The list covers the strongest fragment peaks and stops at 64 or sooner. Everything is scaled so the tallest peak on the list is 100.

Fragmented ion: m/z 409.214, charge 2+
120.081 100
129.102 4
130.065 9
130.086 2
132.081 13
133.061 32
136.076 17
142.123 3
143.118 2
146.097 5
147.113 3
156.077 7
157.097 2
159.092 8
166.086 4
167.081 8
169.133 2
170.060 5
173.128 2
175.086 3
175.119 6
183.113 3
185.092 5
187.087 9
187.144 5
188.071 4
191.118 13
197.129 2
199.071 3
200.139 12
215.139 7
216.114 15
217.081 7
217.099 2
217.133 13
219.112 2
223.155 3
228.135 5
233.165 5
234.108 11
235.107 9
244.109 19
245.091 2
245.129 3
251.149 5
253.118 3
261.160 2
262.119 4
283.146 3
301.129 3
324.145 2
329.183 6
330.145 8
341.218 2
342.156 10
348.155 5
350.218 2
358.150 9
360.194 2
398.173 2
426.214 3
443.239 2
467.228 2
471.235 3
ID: GWNILTN
Assignment confidence: highly likely
Mods: none
Elemental formula: C37H56N10O11
Theoretical neutral mass: 816.4130 Da
Intensity explained: 24%
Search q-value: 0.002
From protein: NADH-ubiquinone oxidoreductase 75 kDa subunit, mitochondrial (Ndufs1, Q91VD9)
Measured neutral mass: 816.413 Da
Order taken from the database: G1-W2
Assigned peaks: y1 (133.061), imm(W) (159.092), a2 (216.114), y2-NH3 (217.081), y2 (234.108), b2 (244.109), y3-H2O (329.183), internal NIL (341.218), b3 (358.150), a4 (443.239), b4 (471.235)

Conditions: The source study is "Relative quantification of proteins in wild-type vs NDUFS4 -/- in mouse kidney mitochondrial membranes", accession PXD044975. Species: Mus musculus. Experimental condition: material: kidney mitochondrial membranes; genotype: wild type; health: healthy; time: age 4-5 weeks. The peptides result from digestion with trypsin. The instrument was Q Exactive HF, and the fragmentation method was HCD.